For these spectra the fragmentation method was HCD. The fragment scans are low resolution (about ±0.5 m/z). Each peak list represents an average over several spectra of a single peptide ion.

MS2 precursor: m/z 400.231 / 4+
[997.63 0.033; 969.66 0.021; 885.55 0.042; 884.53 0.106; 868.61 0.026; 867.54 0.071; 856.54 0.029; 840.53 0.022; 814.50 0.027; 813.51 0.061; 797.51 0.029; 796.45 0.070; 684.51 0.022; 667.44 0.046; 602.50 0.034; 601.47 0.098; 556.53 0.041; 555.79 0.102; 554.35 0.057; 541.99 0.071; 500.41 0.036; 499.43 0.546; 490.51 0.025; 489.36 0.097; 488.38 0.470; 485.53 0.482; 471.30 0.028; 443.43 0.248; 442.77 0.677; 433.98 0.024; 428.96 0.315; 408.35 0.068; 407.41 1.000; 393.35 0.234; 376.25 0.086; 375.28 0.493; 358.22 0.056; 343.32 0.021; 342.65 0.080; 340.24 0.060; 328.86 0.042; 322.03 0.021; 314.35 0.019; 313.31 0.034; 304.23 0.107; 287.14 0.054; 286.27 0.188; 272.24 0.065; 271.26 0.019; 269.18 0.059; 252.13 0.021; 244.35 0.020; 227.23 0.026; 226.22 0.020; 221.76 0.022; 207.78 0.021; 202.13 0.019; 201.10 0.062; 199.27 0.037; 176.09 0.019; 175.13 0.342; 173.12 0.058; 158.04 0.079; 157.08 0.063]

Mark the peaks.
175.13 = y1, 221.76 = b3^2, 286.27 = b4^2 or y2-18, 304.23 = y2, 313.31 = b2, 342.65 = b5^2, 375.28 = y3, 376.25 = y3 isotope, 393.35 = y7^2, 407.41 = b6^2, 442.77 = b7^2, 471.30 = y4-17, 488.38 = y4, 489.36 = y4 isotope, 499.43 = b8^2, 554.35 = b4-17, 555.79 = b9^2, 601.47 = y5, 602.50 = y5 isotope, 667.44 = b5-17, 684.51 = b5, 796.45 = b6-17, 797.51 = b6-17 isotope, 813.51 = b6, 814.50 = b6 isotope, 867.54 = b7-17, 868.61 = b7-17 isotope, 884.53 = b7, 885.55 = b7 isotope, 997.63 = b8

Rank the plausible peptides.
RREELEALLLAER, firm, 99%